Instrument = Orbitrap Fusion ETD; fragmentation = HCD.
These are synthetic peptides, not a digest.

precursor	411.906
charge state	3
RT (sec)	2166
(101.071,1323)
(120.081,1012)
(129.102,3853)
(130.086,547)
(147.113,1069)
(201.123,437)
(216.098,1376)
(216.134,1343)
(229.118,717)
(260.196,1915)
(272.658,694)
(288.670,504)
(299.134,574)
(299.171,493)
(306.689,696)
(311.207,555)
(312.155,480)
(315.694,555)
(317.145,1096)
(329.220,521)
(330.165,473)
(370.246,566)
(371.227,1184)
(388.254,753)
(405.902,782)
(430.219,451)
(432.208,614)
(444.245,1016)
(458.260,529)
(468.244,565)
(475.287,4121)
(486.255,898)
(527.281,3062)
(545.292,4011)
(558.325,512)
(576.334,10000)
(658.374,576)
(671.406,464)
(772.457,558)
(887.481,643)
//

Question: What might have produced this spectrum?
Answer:
  SKIDTLTSQLK - high

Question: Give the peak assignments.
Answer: 576.334: y5; 475.287: y4; 545.292: b5; 129.102: y1-H2O; 527.281: b5-H2O; 260.196: y2; 216.098: internal-SQ; 216.134: b2; 101.071: imm. Q; 371.227: y3-NH3; 317.145: internal-TSQ; 147.113: y1; 444.245: b4; 405.902: precursor-H2O³⁺; 388.254: y3; 229.118: internal-ID; 887.481: y8-H2O; 658.374: b6; 299.134: internal-TSQ-H2O; 370.246: y3-H2O; 772.457: y7-H2O; 311.207: b3-H2O; 130.086: y1-NH3; 458.260: y4-NH3; 329.220: b3; 558.325: y5-H2O; 288.670: y5²⁺; 312.155: internal-IDT-H2O; 330.165: internal-IDT; 671.406: y6-H2O; 201.123: internal-ID-CO

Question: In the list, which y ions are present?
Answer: y1, y2, y3, y4 and y5.

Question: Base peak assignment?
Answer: Assignment for m/z 576.334: y5, i.e. the last 5 residues (TSQLK), charge 1+.

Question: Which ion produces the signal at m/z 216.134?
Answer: m/z 216.134 represents b2, namely the first 2 residues (SK), charge 1+.